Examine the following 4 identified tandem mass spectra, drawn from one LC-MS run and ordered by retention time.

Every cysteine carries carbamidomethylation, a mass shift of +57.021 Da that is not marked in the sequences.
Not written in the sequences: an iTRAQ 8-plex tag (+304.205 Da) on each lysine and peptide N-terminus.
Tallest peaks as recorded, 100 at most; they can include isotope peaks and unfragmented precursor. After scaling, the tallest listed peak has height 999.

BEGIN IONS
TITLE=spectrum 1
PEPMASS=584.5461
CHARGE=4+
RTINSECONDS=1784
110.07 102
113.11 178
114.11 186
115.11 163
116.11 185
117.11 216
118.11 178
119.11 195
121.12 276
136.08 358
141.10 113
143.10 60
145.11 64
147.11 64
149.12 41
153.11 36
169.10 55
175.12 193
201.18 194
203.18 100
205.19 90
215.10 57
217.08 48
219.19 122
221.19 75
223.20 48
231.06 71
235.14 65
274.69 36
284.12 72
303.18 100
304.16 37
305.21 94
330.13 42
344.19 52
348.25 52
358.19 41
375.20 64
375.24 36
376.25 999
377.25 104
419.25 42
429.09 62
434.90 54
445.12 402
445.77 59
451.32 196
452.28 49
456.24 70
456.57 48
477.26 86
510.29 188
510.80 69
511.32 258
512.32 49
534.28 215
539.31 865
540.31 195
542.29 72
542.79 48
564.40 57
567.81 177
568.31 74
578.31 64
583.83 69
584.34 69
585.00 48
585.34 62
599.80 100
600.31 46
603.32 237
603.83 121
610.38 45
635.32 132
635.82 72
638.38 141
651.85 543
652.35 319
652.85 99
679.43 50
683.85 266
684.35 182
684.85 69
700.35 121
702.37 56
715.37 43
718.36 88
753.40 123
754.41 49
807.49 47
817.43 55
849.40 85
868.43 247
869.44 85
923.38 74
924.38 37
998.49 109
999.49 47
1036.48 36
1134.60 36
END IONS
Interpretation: AYVDDTPADEM[Oxidation]KAER, 0.99
Calculated monoisotopic mass: 2334.1623 Da
Mass error: -3.0 ppm
Bonds covered: 13 of 14
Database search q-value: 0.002
Order taken from the database: E10-M11
Ion assignments: 113.11 = reporter, 114.11 = reporter, 115.11 = reporter, 116.11 = reporter, 117.11 = reporter, 118.11 = reporter, 119.11 = reporter, 121.12 = reporter, 136.08 = Y immonium, 141.10 = int(PA-CO), 169.10 = int(PA), 175.12 = y1+, 215.10 = int(VD), 217.08 = int(DT), 231.06 = int(DD), 284.12 = int(PAD), 304.16 = y2+, 305.21 = whole tag, 330.13 = int(VDD), 348.25 = a1+, 375.20 = y3+, 376.25 = b1+, 377.25 = b1+ isotope, 456.24 = y9+++, 456.57 = y9+++ isotope, 510.29 = y6-CH4SO++, 510.80 = y6-CH4SO++ isotope, 511.32 = a2+, 512.32 = a2+ isotope, 539.31 = b2+, 540.31 = b2+ isotope, 542.29 = y6++, 542.79 = y6++ isotope, 567.81 = y7-CH4SO++, 568.31 = y7-CH4SO++ isotope, 599.80 = y7++, 600.31 = y7++ isotope, 603.32 = y8-CH4SO++, 603.83 = y8-CH4SO++ isotope, 610.38 = a3+, 635.32 = y8++, 635.82 = y8++ isotope, 638.38 = b3+, 651.85 = y9-CH4SO++, 652.35 = y9-CH4SO++ isotope, 652.85 = y9-CH4SO++ 2nd isotope, 683.85 = y9++, 684.35 = y9++ isotope, 684.85 = y9++ 2nd isotope, 753.40 = b4+, 754.41 = b4+ isotope, 807.49 = y4+, 849.40 = y12++, 868.43 = b5+, 869.44 = b5+ isotope, 1134.60 = y7-CH4SO+

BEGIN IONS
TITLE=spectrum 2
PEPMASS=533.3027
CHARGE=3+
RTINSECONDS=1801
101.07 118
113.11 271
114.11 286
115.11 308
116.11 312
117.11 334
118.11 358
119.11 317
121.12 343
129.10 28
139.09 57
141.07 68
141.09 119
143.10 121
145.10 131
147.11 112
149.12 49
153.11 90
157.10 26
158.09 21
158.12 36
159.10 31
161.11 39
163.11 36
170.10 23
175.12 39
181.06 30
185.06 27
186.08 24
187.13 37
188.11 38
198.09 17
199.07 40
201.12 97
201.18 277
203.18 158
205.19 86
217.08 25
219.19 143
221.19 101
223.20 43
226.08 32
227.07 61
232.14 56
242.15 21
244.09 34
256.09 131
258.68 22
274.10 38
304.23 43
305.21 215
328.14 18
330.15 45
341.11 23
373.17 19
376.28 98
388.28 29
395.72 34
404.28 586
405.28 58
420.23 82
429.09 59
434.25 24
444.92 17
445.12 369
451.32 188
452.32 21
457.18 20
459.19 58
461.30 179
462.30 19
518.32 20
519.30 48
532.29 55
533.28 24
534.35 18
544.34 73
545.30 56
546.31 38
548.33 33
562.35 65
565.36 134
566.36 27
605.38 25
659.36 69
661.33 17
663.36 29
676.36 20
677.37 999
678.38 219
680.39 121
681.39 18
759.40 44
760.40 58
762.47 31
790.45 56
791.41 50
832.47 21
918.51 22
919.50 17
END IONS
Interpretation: VGTDIQDNK, 0.99
Calculated monoisotopic mass: 1596.8933 Da
Mass error: -4.4 ppm
Bonds covered: 8 of 8
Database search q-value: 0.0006
Order taken from the database: none
Ion assignments: 101.07 = Q immonium, 113.11 = reporter, 114.11 = reporter, 115.11 = reporter, 116.11 = reporter, 117.11 = reporter, 118.11 = reporter, 119.11 = reporter, 121.12 = reporter, 256.09 = int(GTD-H2O), 274.10 = int(GTD), 305.21 = whole tag, 376.28 = a1+, 395.72 = y4-H2O++, 404.28 = b1+, 405.28 = b1+ isotope, 451.32 = y1+, 452.32 = y1+ isotope, 461.30 = b2+, 462.30 = b2+ isotope, 544.34 = b3-H2O+, 548.33 = y2-NH3+, 562.35 = b3+, 565.36 = y2+, 566.36 = y2+ isotope, 659.36 = b4-H2O+, 663.36 = y3-NH3+, 677.37 = b4+, 678.38 = b4+ isotope, 680.39 = y3+, 681.39 = y3+ isotope, 762.47 = a5+, 790.45 = b5+, 791.41 = y4-NH3+, 918.51 = b6+, 919.50 = b6+ isotope

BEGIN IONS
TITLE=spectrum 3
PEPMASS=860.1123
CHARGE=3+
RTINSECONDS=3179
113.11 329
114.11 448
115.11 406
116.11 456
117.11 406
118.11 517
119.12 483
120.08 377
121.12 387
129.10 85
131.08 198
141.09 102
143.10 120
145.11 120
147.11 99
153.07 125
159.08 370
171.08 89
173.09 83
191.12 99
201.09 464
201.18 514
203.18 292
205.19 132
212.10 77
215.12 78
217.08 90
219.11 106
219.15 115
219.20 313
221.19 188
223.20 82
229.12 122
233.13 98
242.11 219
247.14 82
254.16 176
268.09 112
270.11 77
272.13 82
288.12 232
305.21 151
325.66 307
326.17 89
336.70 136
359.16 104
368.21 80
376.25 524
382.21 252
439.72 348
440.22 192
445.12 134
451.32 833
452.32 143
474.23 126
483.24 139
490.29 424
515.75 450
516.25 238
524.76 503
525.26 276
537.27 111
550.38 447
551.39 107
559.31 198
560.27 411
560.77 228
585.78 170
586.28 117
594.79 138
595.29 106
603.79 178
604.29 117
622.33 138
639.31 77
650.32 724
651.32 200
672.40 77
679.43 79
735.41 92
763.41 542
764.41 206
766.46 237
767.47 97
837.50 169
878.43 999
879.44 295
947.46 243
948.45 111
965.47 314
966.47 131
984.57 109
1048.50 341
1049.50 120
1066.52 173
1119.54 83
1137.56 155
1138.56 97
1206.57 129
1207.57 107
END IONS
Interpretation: ANCIDSTASAEAVFASEVK, 0.99
Calculated monoisotopic mass: 2577.3206 Da
Mass error: -2.1 ppm
Bonds covered: 14 of 18
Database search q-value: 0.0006
Order taken from the database: S9-V13
Ion assignments: 113.11 = reporter, 114.11 = reporter, 115.11 = reporter, 116.11 = reporter, 117.11 = reporter, 118.11 = reporter, 119.12 = reporter, 121.12 = reporter, 270.11 = int(SAE-H2O), 272.13 = int(AEA), 288.12 = int(SAE), 305.21 = whole tag, 359.16 = int(ASAE), 376.25 = b1+, 451.32 = y1+, 452.32 = y1+ isotope, 490.29 = b2+, 550.38 = y2+, 551.39 = y2+ isotope, 622.33 = a3+, 650.32 = b3+, 651.32 = b3+ isotope, 679.43 = y3+, 735.41 = a4+, 763.41 = b4+, 764.41 = b4+ isotope, 766.46 = y4+, 767.47 = y4+ isotope, 837.50 = y5+, 878.43 = b5+, 879.44 = b5+ isotope, 947.46 = b6-H2O+, 948.45 = b6-H2O+ isotope, 965.47 = b6+, 966.47 = b6+ isotope, 984.57 = y6+, 1048.50 = b7-H2O+, 1049.50 = b7-H2O+ isotope, 1066.52 = b7+, 1119.54 = b8-H2O+, 1137.56 = b8+, 1138.56 = b8+ isotope, 1206.57 = b9-H2O+, 1207.57 = b9-H2O+ isotope

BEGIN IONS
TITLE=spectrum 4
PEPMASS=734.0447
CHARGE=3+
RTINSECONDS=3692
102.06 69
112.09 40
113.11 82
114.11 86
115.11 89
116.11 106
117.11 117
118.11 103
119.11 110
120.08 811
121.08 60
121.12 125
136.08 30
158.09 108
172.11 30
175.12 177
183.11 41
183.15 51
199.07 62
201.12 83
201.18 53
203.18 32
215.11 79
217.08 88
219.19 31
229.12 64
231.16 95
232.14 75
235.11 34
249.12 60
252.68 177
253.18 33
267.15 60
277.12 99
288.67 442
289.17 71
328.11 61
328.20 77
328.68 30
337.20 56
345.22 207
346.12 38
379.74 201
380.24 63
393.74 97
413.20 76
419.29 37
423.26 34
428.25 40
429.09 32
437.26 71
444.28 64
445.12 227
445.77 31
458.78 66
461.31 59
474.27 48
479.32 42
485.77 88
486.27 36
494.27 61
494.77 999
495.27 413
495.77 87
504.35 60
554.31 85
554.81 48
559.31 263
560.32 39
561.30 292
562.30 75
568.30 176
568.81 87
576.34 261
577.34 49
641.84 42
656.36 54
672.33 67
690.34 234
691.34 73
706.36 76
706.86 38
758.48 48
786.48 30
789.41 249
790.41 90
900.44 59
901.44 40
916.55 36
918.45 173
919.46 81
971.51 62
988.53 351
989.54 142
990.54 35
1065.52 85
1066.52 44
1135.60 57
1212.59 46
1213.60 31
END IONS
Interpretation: RDPLSDFFEVESELGR, 0.99
Calculated monoisotopic mass: 2199.1115 Da
Mass error: +0.4 ppm
Bonds covered: 15 of 15
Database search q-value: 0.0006
Order taken from the database: none
Ion assignments: 102.06 = E immonium, 112.09 = R-NH3 immonium, 113.11 = reporter, 114.11 = reporter, 115.11 = reporter, 116.11 = reporter, 117.11 = reporter, 118.11 = reporter, 119.11 = reporter, 121.12 = reporter, 158.09 = y1-NH3+, 175.12 = y1+, 183.11 = int(LS-H2O), 199.07 = int(ES-H2O), 201.12 = int(LS), 215.11 = y2-NH3+, 217.08 = int(ES), 229.12 = int(EV), 231.16 = b1++, 232.14 = y2+, 249.12 = int(FE-CO), 277.12 = int(FE), 288.67 = b2++, 289.17 = b2++ isotope, 328.11 = int(ESE-H2O), 328.20 = y3-NH3+, 328.68 = b3-NH3++, 337.20 = b3++, 345.22 = y3+, 346.12 = int(ESE), 393.74 = b4++, 413.20 = int(DPLS), 428.25 = b5-H2O++, 437.26 = b5++, 461.31 = b1+, 474.27 = y4+, 485.77 = b6-H2O++, 486.27 = b6-H2O++ isotope, 494.77 = b6++, 495.27 = b6++ isotope, 495.77 = b6++ 2nd isotope, 559.31 = b2-NH3+, 560.32 = b2-NH3+ isotope, 561.30 = y5+, 562.30 = y5+ isotope, 568.30 = b7++, 568.81 = b7++ isotope, 576.34 = b2+, 577.34 = b2+ isotope, 641.84 = b8++, 656.36 = b3-NH3+, 672.33 = y6-H2O+, 690.34 = y6+, 691.34 = y6+ isotope, 706.36 = b9++, 706.86 = b9++ isotope, 758.48 = a4+, 786.48 = b4+, 789.41 = y7+, 790.41 = y7+ isotope, 900.44 = y8-H2O+, 901.44 = y8-H2O+ isotope, 918.45 = y8+, 919.46 = y8+ isotope, 971.51 = b6-NH3+, 988.53 = b6+, 989.54 = b6+ isotope, 990.54 = b6+ 2nd isotope, 1065.52 = y9+, 1066.52 = y9+ isotope, 1135.60 = b7+, 1212.59 = y10+, 1213.60 = y10+ isotope

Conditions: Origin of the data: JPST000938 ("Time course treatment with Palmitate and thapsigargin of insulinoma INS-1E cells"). The sample material stems from Rattus rattus. Recorded for this sample: material: INS-1E insulinoma cells; strain: INS-1E. The digest was prepared with trypsin. Spectra were recorded on LTQ Orbitrap Velos using HCD fragmentation.